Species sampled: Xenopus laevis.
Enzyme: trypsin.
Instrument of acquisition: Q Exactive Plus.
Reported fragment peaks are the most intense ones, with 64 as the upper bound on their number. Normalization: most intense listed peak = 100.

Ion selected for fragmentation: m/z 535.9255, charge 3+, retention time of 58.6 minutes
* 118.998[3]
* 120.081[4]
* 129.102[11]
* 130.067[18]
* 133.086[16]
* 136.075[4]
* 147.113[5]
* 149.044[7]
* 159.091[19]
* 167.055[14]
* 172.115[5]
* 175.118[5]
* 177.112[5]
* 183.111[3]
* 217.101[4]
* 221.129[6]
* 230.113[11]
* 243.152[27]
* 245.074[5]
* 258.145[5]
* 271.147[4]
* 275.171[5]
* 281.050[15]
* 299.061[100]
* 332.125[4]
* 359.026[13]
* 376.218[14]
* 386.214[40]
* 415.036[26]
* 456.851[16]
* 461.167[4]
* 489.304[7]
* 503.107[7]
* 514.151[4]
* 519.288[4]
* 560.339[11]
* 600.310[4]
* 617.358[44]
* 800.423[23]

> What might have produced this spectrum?
ICDEWDNLGALTQK
Assignment confidence: 0.99

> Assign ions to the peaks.
147.113 (y1) | 275.171 (y2) | 376.218 (y3) | 489.304 (y4) | 560.339 (y5) | 617.358 (y6) | 217.101 (b2) | 332.125 (b3) | 461.167 (b4) | 129.102 (y1-18) | 258.145 (y2-17) | 159.091 (imm W)

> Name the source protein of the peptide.
Actinin alpha 1 L homeolog isoform X1 (actn1.L, A0A8J0T8J4), residues 477 to 490; number of other genes with the same peptide: 1.